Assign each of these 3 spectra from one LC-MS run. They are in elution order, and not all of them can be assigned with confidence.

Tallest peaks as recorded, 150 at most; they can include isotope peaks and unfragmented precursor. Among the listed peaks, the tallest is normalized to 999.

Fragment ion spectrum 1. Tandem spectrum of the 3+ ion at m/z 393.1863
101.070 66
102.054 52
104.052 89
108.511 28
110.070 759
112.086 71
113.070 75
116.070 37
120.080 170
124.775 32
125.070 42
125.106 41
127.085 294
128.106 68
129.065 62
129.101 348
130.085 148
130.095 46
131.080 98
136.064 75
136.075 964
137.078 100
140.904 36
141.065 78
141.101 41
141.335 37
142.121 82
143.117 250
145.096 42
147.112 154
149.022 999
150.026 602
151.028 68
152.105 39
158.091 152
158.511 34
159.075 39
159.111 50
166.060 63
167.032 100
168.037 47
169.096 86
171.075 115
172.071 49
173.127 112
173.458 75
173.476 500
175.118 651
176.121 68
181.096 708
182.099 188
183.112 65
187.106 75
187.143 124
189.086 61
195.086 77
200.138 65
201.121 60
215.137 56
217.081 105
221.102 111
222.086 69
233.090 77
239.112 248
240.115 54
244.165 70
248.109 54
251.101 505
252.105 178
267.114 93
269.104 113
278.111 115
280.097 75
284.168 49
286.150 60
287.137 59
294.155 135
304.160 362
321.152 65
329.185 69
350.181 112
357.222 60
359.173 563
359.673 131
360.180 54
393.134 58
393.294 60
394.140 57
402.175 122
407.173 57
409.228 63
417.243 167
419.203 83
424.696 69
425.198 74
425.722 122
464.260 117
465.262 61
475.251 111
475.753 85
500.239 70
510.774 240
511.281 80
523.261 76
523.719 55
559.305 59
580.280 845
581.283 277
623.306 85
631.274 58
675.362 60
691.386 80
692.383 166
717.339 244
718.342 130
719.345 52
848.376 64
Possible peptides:
1) LTDMHGNAYR - high
Theoretical neutral mass: 1176.5346 Da; Precursor mass error: +2.1 ppm; Bond coverage: 6 of 9; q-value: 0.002; Precursor neutral mass: 1176.537 Da
Assigned peaks:
104.05	immonium M
110.07	immonium H
112.09	immonium R-17
136.08	immonium Y
137.08	immonium Y iso1
158.09	y1-17
175.12	y1
176.12	y1 iso1
187.14	a2
215.14	b2
321.15	y2-17
359.17	y6^2+
359.67	y6^2+ iso1
424.70	y7^2+
425.20	y7^2+ iso1
523.26	y4
523.72	y9-18^2+
580.28	y5
581.28	y5 iso1
717.34	y6
718.34	y6 iso1
719.35	y6 iso2
848.38	y7

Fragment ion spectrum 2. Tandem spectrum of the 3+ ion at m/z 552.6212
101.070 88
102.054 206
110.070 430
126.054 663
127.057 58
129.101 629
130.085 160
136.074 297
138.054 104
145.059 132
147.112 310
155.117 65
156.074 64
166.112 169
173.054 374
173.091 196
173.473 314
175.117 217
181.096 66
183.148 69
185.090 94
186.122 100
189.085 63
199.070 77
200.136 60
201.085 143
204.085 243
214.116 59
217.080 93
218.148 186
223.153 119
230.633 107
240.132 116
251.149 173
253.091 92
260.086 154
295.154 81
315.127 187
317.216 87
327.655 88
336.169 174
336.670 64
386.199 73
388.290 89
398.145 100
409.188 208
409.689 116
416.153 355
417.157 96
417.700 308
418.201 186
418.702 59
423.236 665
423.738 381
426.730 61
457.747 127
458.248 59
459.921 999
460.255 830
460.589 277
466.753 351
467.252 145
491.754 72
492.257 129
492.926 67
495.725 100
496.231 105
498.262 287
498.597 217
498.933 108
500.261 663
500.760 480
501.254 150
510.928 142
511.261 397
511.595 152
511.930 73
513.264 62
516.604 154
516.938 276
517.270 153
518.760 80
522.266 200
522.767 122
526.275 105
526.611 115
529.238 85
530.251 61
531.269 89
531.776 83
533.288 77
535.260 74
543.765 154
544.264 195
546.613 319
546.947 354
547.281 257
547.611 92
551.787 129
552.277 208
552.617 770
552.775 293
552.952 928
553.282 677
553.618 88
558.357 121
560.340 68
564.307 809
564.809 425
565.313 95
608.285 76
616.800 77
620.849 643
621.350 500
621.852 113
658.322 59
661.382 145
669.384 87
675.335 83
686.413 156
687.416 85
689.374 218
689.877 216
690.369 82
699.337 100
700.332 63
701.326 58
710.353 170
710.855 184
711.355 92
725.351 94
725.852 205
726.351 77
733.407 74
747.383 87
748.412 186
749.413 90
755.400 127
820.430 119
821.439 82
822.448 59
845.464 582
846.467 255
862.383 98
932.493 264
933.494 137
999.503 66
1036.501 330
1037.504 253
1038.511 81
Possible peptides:
1) YDHLKPIAEEERR - high
Theoretical neutral mass: 1654.8427 Da; Precursor mass error: -0.6 ppm; Bond coverage: 9 of 12; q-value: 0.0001; Precursor neutral mass: 1654.842 Da
Assigned peaks:
102.05	immonium E
110.07	immonium H
136.07	immonium Y
166.11	y2^2+
175.12	y1
230.63	y3^2+
295.15	y4^2+
398.15	b3-18
416.15	b3
417.16	b3 iso1
459.92	y11^3+
460.26	y11^3+ iso1
460.59	y11^3+ iso2
498.26	y12^3+
498.60	y12^3+ iso1
498.93	y12^3+ iso2
500.26	y8^2+
500.76	y8^2+ iso1
529.24	b4
546.61	p-18^3+
546.95	p-18^3+ iso1
547.28	p-18^3+ iso2
547.61	p-18^3+ iso3
552.62	p^3+
552.95	p^3+ iso1
553.28	p^3+ iso2
553.62	p^3+ iso3
564.31	y9^2+
564.81	y9^2+ iso1
565.31	y9^2+ iso2
620.85	y10^2+
621.35	y10^2+ iso1
621.85	y10^2+ iso2
689.37	y11^2+
689.88	y11^2+ iso1
700.33	y5-18

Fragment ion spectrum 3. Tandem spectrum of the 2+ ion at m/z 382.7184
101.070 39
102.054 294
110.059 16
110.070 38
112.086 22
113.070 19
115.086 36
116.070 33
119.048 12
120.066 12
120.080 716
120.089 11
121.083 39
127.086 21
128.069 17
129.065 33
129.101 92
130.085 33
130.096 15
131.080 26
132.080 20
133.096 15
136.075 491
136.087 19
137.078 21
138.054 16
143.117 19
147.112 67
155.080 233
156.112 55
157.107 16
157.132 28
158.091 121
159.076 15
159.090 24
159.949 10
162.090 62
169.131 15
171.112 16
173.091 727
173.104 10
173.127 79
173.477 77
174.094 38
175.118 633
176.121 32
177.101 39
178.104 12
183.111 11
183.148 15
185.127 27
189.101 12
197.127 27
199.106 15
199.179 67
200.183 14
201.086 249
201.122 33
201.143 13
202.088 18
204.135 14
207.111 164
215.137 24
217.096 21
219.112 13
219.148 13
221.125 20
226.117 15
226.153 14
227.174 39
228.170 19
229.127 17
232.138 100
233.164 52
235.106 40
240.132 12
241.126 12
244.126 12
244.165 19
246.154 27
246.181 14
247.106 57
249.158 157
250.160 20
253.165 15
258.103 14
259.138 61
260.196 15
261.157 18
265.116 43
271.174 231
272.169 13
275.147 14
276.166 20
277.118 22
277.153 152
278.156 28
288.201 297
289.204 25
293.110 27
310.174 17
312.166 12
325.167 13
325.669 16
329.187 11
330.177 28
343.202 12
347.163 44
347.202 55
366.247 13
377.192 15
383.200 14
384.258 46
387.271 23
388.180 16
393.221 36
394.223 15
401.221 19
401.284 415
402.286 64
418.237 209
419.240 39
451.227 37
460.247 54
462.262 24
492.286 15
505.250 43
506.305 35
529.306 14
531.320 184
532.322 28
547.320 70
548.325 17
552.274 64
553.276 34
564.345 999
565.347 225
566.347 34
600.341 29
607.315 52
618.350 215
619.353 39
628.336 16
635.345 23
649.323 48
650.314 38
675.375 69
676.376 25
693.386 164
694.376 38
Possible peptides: unidentified
Precursor neutral mass: 763.422 Da

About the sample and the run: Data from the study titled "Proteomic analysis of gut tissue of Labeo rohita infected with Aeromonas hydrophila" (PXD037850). The sample under study is from Labeo rohita. Sample conditions: material: intestine tissue; treatment: vehicle (PBS injection); time: 48 hours post infection. Protease: trypsin. Instrument and fragmentation method: Orbitrap Fusion, HCD.